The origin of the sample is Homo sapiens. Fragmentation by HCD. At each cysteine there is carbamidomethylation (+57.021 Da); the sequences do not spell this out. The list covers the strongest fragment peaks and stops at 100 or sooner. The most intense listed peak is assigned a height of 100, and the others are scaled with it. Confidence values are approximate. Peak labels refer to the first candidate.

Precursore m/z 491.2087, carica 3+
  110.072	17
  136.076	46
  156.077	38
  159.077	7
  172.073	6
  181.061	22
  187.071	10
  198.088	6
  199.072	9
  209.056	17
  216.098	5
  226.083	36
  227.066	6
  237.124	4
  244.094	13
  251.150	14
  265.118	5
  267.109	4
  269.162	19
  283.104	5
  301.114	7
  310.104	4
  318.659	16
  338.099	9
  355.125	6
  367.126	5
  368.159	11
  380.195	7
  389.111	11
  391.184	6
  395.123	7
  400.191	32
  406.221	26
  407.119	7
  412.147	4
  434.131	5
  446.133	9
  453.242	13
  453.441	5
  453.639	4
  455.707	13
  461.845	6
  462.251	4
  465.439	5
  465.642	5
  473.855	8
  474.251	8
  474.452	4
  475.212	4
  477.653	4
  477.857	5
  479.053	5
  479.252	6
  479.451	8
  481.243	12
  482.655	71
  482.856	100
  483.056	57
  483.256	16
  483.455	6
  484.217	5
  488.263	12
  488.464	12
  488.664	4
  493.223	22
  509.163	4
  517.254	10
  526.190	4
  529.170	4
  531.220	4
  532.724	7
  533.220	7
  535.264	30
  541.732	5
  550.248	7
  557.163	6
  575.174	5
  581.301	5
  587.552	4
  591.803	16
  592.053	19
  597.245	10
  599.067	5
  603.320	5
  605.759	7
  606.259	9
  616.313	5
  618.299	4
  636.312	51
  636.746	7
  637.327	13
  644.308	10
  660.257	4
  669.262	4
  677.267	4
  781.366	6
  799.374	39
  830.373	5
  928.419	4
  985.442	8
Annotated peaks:
  156.077 y1 +H
  269.162 y2 +L
  406.221 y3 +H
  535.264 y4 +E
  636.312 y5 +T
  318.659 y5^2
  799.374 y6 +Y
  400.191 y6^2
  928.419 y7 +E
  985.442 y8 +G
  493.223 y8^2
  550.248 y9^2 +N
  244.094 b2 +Q[+0.9840]N
  251.150 y2-H2O
  517.254 y4-H2O
  618.299 y5-H2O
  781.366 y6-H2O
  391.184 y6-H2O^2
  455.707 y7-H2O^2
  484.217 y8-H2O^2
  541.732 y9-NH3^2
  605.759 y10-H2O^2
  606.259 y10-NH3^2
  226.083 b2-H2O
  227.066 b2-NH3
  355.125 b3-H2O
  526.190 b5-H2O
  216.098 a2
  159.077 int(GE-CO)
  172.073 int(NG)
  187.071 int(GE)
  237.124 int(YT-CO)
  265.118 int(YT)
  267.109 int(EH)
  283.104 int(ENG-H2O)
  301.114 int(ENG)
  368.159 int(TEH)
  380.195 int(EHL)
  481.243 int(TEHL)
  531.220 int(YTEH)
  110.072 H immonium
  136.076 Y immonium
Candidate peptides: {"Q[+0.9840]NENGEYTEHLH": "probable", "QN[+0.9840]ENGEYTEHLH": "unlikely"}
PTMs: deamidation on Q1; Formula: C61H86N18O25; Bonds covered: 10 of 11; Protein: Transcription factor CP2-like protein 1 (TFCP2L1, Q9NZI6); Residues: 198-209; Measured neutral mass: 1470.604 Da; Order taken from the database: Q1-N2